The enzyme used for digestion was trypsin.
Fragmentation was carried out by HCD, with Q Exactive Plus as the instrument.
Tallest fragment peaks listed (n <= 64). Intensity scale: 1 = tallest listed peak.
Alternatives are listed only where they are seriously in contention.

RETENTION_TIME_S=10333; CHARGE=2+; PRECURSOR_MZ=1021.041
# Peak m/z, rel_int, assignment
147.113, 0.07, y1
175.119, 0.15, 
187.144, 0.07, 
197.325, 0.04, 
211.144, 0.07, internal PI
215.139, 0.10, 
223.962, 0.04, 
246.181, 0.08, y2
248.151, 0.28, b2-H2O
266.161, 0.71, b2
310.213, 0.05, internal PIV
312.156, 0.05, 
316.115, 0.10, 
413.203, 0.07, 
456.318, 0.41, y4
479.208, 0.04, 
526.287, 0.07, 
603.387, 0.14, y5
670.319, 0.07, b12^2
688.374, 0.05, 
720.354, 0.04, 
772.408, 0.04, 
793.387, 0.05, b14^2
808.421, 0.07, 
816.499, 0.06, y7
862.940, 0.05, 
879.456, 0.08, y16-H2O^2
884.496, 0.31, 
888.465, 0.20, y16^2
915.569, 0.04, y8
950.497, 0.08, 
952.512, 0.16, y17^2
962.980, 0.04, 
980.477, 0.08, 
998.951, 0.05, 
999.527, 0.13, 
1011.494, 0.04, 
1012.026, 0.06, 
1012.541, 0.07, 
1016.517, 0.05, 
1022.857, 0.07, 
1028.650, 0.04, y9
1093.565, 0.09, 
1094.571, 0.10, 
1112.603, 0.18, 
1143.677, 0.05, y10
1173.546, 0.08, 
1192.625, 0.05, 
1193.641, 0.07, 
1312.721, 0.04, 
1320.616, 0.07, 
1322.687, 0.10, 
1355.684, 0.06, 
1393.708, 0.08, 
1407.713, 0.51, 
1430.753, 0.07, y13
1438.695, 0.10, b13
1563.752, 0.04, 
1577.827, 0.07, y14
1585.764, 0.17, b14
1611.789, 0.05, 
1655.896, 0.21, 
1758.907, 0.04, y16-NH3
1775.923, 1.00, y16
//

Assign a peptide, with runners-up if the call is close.
HKPTFGDDDIVNVFPIVK [very strong, 99%]

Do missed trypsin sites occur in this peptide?
Missed cleavages: none.